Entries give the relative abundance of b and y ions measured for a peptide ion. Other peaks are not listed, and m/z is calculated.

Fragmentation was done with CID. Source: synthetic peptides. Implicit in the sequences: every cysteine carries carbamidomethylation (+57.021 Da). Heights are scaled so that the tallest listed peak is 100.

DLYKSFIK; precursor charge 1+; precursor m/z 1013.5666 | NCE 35
392.182 ... 9 "b_3",
407.265 ... 4 "y_3",
494.297 ... 41 "y_4",
520.277 ... 10 "b_4",
607.309 ... 23 "b_5",
622.392 ... 21 "y_5",
754.377 ... 45 "b_6",
785.456 ... 23 "y_6",
867.461 ... 100 "b_7",
898.540 ... 62 "y_7"

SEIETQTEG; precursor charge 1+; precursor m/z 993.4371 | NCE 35
434.188 ... 4 "y_4",
459.209 ... 5 "b_4",
535.236 ... 8 "y_5",
560.256 ... 9 "b_5",
664.278 ... 4 "y_6",
688.315 ... 28 "b_6",
777.362 ... 7 "y_7",
789.362 ... 41 "b_7",
918.405 ... 100 "b_8"

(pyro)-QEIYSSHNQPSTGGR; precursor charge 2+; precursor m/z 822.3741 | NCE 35
289.162 ... 3 "y_3",
354.166 ... 6 "b_3",
390.210 ... 3 "y_4",
477.242 ... 13 "y_5",
517.229 ... 6 "b_4",
520.747 ... 6 "y_10²⁺",
564.263 ... 12 "y_11²⁺",
574.294 ... 100 "y_6",
604.261 ... 3 "b_5",
645.795 ... 21 "y_12²⁺",
702.353 ... 30 "y_7",
816.396 ... 19 "y_8",
828.352 ... 3 "b_7",
942.395 ... 23 "b_8",
953.455 ... 24 "y_9",
1040.487 ... 20 "y_10",
1070.454 ... 60 "b_9",
1127.519 ... 17 "y_11",
1167.506 ... 1 "b_10",
1254.539 ... 2 "b_11",
1290.582 ... 2 "y_12",
1355.586 ... 1 "b_12",
1469.629 ... 1 "b_14"

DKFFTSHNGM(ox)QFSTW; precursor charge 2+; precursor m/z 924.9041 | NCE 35
306.145 ... 10 "y_2",
391.198 ... 11 "b_3",
393.177 ... 3 "y_3",
538.266 ... 16 "b_4",
540.245 ... 8 "y_4",
591.256 ... 2 "b_10²⁺",
605.751 ... 3 "y_10²⁺",
639.314 ... 14 "b_5",
655.285 ... 14 "b_11²⁺",
656.275 ... 2 "y_11²⁺",
668.304 ... 17 "y_5",
726.346 ... 11 "b_6",
728.819 ... 71 "b_12²⁺",
729.809 ... 16 "y_12²⁺",
772.335 ... 68 "b_13²⁺",
803.343 ... 8 "y_13²⁺",
815.339 ... 20 "y_6",
822.859 ... 100 "b_14²⁺",
863.405 ... 41 "b_7",
867.391 ... 47 "y_14²⁺",
872.361 ... 15 "y_7",
977.448 ... 27 "b_8",
986.404 ... 15 "y_8",
1034.469 ... 10 "b_9",
1123.463 ... 24 "y_9",
1181.504 ... 27 "b_10",
1210.495 ... 35 "y_10",
1309.563 ... 35 "b_11",
1311.542 ... 34 "y_11",
1456.631 ... 36 "b_12",
1458.611 ... 20 "y_12",
1543.663 ... 12 "b_13",
1605.679 ... 13 "y_13"

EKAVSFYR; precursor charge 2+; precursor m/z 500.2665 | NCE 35
175.119 ... 4 "y_1",
258.145 ... 9 "b_2",
329.182 ... 14 "b_3",
338.182 ... 9 "y_2",
428.250 ... 10 "b_4",
435.745 ... 24 "y_7²⁺",
485.251 ... 17 "y_3",
572.283 ... 88 "y_4",
671.351 ... 37 "y_5",
742.388 ... 100 "y_6",
825.414 ... 2 "b_7"

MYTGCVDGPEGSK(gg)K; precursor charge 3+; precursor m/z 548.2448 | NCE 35
267.156 ... 38 "y_4²⁺",
295.111 ... 24 "b_2",
380.203 ... 25 "y_6²⁺",
389.251 ... 1 "y_2",
396.159 ... 5 "b_3",
408.714 ... 26 "y_7²⁺",
453.180 ... 1 "b_4",
466.228 ... 13 "y_8²⁺",
476.283 ... 6 "y_3",
515.762 ... 7 "y_9²⁺",
533.304 ... 27 "y_4",
595.777 ... 2 "y_10²⁺",
613.211 ... 5 "b_5",
624.288 ... 14 "y_11²⁺",
662.347 ... 4 "y_5",
674.812 ... 100 "y_12²⁺",
712.279 ... 4 "b_6",
748.811 ... 5 "b_13²⁺",
756.343 ... 71 "y_13²⁺",
759.400 ... 6 "y_6",
816.421 ... 7 "y_7",
827.306 ... 9 "b_7",
884.328 ... 3 "b_8",
931.448 ... 2 "y_8"